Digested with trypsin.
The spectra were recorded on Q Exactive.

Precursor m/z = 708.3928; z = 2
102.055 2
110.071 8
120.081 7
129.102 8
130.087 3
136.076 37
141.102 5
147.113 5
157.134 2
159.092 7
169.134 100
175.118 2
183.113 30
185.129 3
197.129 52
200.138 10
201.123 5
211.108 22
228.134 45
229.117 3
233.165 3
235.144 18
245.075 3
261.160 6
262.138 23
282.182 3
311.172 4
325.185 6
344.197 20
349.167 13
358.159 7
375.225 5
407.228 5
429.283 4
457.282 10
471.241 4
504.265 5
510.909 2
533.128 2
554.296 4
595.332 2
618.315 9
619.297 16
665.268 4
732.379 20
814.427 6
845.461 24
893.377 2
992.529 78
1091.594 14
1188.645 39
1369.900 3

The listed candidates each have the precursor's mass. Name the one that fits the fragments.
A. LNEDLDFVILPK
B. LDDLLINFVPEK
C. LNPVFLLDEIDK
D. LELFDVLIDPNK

C, peptide LNPVFLLDEIDK.

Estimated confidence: 0.99
Interpreted peaks:
* 102.055 = imm(E)
* 120.081 = imm(F)
* 129.102 = y1-H2O
* 130.087 = y1-NH3
* 147.113 = y1
* 169.134 = internal PV-CO
* 197.129 = internal PV
* 200.138 = a2
* 201.123 = internal LD-CO
* 211.108 = b2-NH3
* 228.134 = b2
* 229.117 = internal LD
* 233.165 = internal FL-CO
* 245.075 = internal DE
* 261.160 = internal FL
* 262.138 = y2
* 311.172 = internal NPV
* 325.185 = b3
* 344.197 = internal PVF
* 358.159 = internal LDE
* 375.225 = y3
* 407.228 = b4-NH3
* 457.282 = internal PVFL
* 471.241 = internal LLDE
* 504.265 = y4
* 554.296 = b5-NH3
* 619.297 = y5
* 732.379 = y6
* 845.461 = y7
* 992.529 = y8
* 1091.594 = y9
* 1188.645 = y10